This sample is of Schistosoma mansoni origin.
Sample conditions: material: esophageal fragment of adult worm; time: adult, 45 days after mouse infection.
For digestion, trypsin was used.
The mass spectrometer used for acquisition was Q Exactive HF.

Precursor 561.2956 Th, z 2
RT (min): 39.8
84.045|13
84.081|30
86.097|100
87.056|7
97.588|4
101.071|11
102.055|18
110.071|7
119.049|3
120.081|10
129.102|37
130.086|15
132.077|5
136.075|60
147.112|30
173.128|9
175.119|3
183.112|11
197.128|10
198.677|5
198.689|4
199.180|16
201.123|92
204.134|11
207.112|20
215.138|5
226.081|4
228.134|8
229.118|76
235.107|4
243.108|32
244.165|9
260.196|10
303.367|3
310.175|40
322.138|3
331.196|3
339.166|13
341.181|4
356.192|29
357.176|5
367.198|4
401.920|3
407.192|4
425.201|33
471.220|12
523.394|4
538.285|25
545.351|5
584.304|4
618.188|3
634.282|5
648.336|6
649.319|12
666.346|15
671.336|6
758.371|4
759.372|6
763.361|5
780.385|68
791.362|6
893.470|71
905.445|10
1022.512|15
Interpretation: VEINQIDYK, almost certain, 99%
Modifications: none
Bonds covered: 8 of 8
Protein: Ig-like domain-containing protein (A0A5K4FAN4)
Residues: 714-722
Identified fragments: 84.045 [Imm-E-H2O]; 84.081 [Imm-K-NH3]; 86.097 [Imm-L/I]; 87.056 [Imm-N]; 101.071 [Imm-Q]; 102.055 [Imm-E]; 129.102 [y1-H2O]; 130.086 [y1-NH3]; 136.075 [Imm-Y]; 147.112 [y1]; 201.123 [a2]; 228.134 [internal IN]; 229.118 [b2]; 243.108 [internal NQ]; 310.175 [y2]; 339.166 [internal EIN-H2O]; 356.192 [internal INQ]; 357.176 [internal EIN]; 407.192 [y3-H2O]; 425.201 [y3]; 471.220 [internal NQID]; 538.285 [y4]; 584.304 [b5]; 648.336 [y5-H2O]; 649.319 [y5-NH3]; 666.346 [y5]; 763.361 [y6-NH3]; 780.385 [y6]; 893.470 [y7]; 1022.512 [y8]